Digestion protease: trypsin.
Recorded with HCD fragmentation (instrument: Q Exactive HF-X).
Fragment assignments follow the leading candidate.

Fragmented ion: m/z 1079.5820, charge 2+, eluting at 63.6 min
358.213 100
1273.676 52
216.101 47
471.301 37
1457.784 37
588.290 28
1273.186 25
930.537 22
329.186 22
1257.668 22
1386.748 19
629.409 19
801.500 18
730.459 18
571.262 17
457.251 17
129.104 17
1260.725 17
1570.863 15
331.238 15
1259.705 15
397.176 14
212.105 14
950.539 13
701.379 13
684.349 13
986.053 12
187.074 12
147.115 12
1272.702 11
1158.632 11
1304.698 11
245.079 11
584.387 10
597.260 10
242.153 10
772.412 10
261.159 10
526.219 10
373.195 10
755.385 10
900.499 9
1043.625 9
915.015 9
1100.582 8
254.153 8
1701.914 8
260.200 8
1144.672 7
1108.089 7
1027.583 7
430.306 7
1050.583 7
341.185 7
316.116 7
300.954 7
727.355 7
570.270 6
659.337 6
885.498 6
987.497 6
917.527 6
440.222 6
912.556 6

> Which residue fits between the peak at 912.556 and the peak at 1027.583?
Gap: 115.027 | Match: aspartate (D) | Residue mass: 115.027

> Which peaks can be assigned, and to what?
358.213: y3; 216.101: b2; 471.301: y4; 1457.784: y13; 588.290: b5; 329.186: b3; 1386.748: y12; 571.262: b5-NH3; 457.251: b4; 129.104: y1-H2O; 1570.863: y14; 212.105: int PN; 701.379: b6; 684.349: b6-NH3; 147.115: y1; 1158.632: y10; 584.387: y5; 242.153: int IQ; 772.412: b7; 261.159: y2; 373.195: int IQM; 755.385: b7-NH3; 1701.914: y15; 1027.583: y9; 341.185: y3-NH3; 885.498: b8; 440.222: b4-NH3; 912.556: y8

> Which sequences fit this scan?
TNIQMIALDMDNTLLLPNK (confidence 99%)

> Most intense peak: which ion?
The signal at m/z 358.213 is annotated y3: the last 3 residues (PNK), charge 1+.

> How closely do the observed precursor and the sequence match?
+14.9 ppm, based on a calculated m/z of 1079.5660.

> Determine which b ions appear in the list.
b2, b3, b4, b5, b6, b7 and b8.

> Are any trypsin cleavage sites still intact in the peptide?
No.